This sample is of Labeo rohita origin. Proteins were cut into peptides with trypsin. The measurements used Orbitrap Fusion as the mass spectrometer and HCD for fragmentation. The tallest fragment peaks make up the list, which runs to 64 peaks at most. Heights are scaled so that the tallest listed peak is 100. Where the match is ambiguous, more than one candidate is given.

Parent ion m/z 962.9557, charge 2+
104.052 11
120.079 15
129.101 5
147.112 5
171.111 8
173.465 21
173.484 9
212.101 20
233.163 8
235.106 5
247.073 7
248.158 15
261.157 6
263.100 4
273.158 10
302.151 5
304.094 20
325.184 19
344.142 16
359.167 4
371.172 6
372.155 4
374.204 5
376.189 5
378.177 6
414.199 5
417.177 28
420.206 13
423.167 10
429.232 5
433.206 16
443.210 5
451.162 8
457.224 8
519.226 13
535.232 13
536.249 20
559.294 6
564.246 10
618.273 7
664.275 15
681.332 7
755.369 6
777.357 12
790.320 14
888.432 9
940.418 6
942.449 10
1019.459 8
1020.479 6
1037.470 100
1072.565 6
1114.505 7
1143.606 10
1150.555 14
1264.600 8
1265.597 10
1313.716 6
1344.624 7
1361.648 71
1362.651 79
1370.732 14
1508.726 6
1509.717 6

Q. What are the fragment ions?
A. 147.112 [y1 +K], 248.158 [y2 +T], 420.206 [y4 +GD], 535.232 [y5 +D], 664.275 [y6 +E], 777.357 [y7 +L], 940.418 [y8 +Y], 1037.470 [y9 +P], 1150.555 [y10 +L], 1264.600 [y11 +N], 1361.648 [y12 +P], 681.332 [y12^2+], 1508.726 [y13 +F], 171.111 [b2 +LG], 302.151 [b3 +M], 417.177 [b4 +D], 564.246 [b5 +F], 129.101 [y1-H2O], 1019.459 [y9-H2O], 1344.624 [y12-NH3], 536.249 [a5], 212.101 [int. PN], 235.106 [int. DF-CO], 247.073 [int. MD], 263.100 [int. DF], 304.094 [int. GMD], 325.184 [int. PNL], 359.167 [int. FPN], 374.204 [int. LPY], 451.162 [int. GMDF], 618.273 [int. PYLED], 104.052 [imm(M)], 120.079 [imm(F)], 1265.597 [y11 iso1], 1362.651 [y12 iso1], 1509.717 [y13 iso1]

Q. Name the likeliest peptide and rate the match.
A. LGMDFPNLPYLEDGDTK, 99%